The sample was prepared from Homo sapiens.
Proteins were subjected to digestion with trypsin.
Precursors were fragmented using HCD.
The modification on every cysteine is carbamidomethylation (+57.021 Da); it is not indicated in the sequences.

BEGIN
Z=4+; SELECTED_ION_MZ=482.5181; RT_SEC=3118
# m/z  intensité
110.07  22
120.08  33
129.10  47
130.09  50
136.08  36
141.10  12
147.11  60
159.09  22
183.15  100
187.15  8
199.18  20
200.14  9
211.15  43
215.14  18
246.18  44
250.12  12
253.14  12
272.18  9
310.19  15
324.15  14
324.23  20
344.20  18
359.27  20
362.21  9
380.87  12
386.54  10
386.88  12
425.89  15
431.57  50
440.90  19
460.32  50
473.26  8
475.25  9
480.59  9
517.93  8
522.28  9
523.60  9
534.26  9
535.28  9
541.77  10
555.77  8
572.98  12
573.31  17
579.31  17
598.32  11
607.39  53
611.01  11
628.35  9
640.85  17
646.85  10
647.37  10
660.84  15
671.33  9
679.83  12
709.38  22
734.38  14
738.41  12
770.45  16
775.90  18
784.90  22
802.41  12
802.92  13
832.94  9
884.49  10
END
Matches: {"PILWHKMHNYFTLVK": "99%"}
PTMs: none
Cleavages seen: 11 of 14
Protein's organism: Homo sapiens
Neutral mass: 1926.043 Da
Annotated peaks: y1 +K 147.11, y2 +V 246.18, y3 +L 359.27, y4 +T 460.32, y5 +F 607.39, y6 +Y 770.45, y7 +N 884.49, y10++ +KMH 640.85, y11++ +H 709.38, y11+++ 473.26, y12++ +W 802.41, y12+++ 535.28, y13+++ +L 572.98, b2 +PI 211.15, b3 +L 324.23, b5 +WH 647.37, b8++ +KMH 522.28, b9++ +N 579.31, b9+++ 386.54, b10++ +Y 660.84, b10+++ 440.90, b11++ +F 734.38, b12++ +T 784.90, b12+++ 523.60, y1-H2O 129.10, y1-NH3 130.09, b12-H2O++ 775.90, b13-NH3++ 832.94, a2 183.15, int. TL-CO 187.15, int. TL 215.14, int. WH 324.15, int. FTL-H2O 344.20, int. FTL 362.21, int. HKMH 534.26, immonium H 110.07, immonium F 120.08, immonium Y 136.08, immonium W 159.09, b9+++ M+1 386.88, y13+++ M+1 573.31, y12++ M+1 802.92